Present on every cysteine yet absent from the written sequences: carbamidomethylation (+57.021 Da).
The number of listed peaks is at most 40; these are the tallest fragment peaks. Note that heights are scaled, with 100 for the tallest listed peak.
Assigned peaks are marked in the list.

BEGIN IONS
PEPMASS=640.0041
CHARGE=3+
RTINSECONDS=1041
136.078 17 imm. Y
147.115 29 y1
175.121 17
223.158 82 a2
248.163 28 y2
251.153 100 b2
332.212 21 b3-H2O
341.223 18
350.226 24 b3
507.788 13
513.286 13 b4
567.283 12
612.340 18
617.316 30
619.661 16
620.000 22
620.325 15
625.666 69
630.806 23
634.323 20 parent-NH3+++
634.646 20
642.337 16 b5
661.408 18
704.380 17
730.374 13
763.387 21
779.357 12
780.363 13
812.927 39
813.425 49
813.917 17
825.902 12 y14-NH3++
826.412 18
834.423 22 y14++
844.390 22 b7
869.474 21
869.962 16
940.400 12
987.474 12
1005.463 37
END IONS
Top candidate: HLVYESDQNKDGK(carb)LTK
Est. probability: 50%
Also possible: HLVYESDQNK(carb)DGKLTK (confidence 30%); something unlisted (confidence 20%)
Protein: Calumenin (CALU, O43852); Observed mass: 1916.990 Da

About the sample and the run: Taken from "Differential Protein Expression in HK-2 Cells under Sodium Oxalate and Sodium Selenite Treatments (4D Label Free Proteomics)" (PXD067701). Sample organism: Homo sapiens. Experimental condition: strain: HK-2; material: cells; treatment: sodium oxalate. The proteins underwent trypsin digestion. These are HCD spectra acquired on Q Exactive.